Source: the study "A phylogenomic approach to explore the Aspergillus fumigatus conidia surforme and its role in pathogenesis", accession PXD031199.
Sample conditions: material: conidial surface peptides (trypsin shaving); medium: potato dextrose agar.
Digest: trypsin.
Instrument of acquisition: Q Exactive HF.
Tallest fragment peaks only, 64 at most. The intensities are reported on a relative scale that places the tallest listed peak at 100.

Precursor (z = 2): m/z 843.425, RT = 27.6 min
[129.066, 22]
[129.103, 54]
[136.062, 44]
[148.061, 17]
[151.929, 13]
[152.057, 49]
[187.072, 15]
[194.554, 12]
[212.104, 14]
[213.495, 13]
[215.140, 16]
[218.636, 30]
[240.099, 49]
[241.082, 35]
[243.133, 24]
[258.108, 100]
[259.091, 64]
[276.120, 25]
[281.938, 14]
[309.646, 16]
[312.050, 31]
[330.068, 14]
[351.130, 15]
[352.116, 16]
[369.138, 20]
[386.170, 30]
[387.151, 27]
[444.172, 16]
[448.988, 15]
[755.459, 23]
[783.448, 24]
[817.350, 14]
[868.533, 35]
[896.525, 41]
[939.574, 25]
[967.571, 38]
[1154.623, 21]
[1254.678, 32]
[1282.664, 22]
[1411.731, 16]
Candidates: {"IEAKRNALAGEEQQE": 0.99}
Mods: none | Share of listed intensity explained: 49% | Bonds covered: 7 of 14 | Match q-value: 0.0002 | Observed mass: 1684.835 Da | Residues the ladder does not order: I1-E2, A3-A7, G10-E12
Annotated peaks:
[129.066, 22] ?
[129.103, 54] ?
[136.062, 44] ?
[148.061, 17] y1+
[151.929, 13] ?
[152.057, 49] ?
[187.072, 15] ?
[194.554, 12] ?
[212.104, 14] ?
[213.495, 13] ?
[215.140, 16] a2+
[218.636, 30] ?
[240.099, 49] ?
[241.082, 35] ?
[243.133, 24] b2+
[258.108, 100] y2-H2O+
[259.091, 64] y2-NH3+
[276.120, 25] y2+
[281.938, 14] ?
[309.646, 16] ?
[312.050, 31] ?
[330.068, 14] ?
[351.130, 15] ?
[352.116, 16] ?
[369.138, 20] ?
[386.170, 30] y3-H2O+
[387.151, 27] y3-NH3+
[444.172, 16] int GEEQ
[448.988, 15] ?
[755.459, 23] ?
[783.448, 24] b7+
[817.350, 14] ?
[868.533, 35] a8+
[896.525, 41] b8+
[939.574, 25] a9+
[967.571, 38] b9+
[1154.623, 21] ?
[1254.678, 32] a12+
[1282.664, 22] b12+
[1411.731, 16] ?